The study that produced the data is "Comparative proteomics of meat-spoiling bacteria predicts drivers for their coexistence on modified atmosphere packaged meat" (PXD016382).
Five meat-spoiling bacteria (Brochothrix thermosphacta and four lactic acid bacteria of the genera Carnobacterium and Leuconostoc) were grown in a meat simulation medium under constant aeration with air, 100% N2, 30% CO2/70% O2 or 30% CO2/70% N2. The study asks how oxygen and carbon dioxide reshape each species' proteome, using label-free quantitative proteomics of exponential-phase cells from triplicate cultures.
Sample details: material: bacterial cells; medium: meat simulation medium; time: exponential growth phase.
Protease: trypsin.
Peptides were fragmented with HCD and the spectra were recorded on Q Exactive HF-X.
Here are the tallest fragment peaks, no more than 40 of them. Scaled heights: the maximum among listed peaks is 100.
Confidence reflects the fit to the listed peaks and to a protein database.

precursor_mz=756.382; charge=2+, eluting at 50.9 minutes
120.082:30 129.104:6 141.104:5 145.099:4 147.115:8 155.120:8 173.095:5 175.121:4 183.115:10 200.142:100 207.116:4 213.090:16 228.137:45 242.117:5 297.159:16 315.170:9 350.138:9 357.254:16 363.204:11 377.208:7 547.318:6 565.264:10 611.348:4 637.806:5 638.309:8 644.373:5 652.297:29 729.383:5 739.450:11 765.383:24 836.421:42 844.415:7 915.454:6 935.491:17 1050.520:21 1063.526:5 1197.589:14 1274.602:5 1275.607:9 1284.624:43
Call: NISFDVALSSDTSR
Probability: 0.99
Mods: none; Chemical formula: C63H102N18O25; Matched intensity: 72%; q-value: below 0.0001; Order taken from the database: N1-I2, S10-D11, T12-S13
Peak labels:
ion	m/z
F immonium	120.082
y1	175.121
a2	200.142
b2	228.137
b3-H2O	297.159
b3	315.170
SFD internal	350.138
y3	363.204
y5	565.264
y6	652.297
y7	765.383
y8	836.421
y9	935.491
y10	1050.520
y11	1197.589
y12	1284.624
Likely co-fragmented peptide: ATSVGDEGGFAPDFADNEEPLK, charge 3, m/z 756.02; its peaks: y1 147.115, b2 173.095, y3 357.254, y6 729.383, y7 844.415, y8 915.454, y11 1274.602